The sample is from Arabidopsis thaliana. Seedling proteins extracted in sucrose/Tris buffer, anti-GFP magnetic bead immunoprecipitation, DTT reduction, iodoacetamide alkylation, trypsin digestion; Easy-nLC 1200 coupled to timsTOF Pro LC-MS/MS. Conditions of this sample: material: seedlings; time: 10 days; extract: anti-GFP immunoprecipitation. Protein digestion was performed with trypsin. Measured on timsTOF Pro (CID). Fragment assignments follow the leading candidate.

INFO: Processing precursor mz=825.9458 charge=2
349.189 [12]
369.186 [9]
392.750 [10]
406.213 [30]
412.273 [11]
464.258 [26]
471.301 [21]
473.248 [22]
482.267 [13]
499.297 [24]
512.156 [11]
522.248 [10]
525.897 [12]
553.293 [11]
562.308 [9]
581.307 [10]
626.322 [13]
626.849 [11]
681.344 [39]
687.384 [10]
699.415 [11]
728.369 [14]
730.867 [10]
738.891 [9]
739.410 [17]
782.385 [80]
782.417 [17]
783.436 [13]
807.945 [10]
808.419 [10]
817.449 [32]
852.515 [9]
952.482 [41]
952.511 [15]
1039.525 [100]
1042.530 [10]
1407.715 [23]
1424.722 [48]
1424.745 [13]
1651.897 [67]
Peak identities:
mz,ion
349.189,y3 +SSR
406.213,y4 +G
681.344,y6 +QF
782.385,y7 +T
952.482,y9 +GI
1039.525,y10 +S
1424.722,y14
499.297,b5
699.415,b7 +LS
1407.715,y14-17
482.267,b5-17
739.410,b8-17
471.301,a5
817.449,p-17^2+
Ranking:
1) LIANSLSGITQFGSSR	0.90
Molecular formula: C71H119N21O24; Theoretical neutral mass: 1649.8737 Da; Precursor error: +2.0 ppm; Explained intensity: 57%; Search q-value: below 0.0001; Neutral mass: 1649.877 Da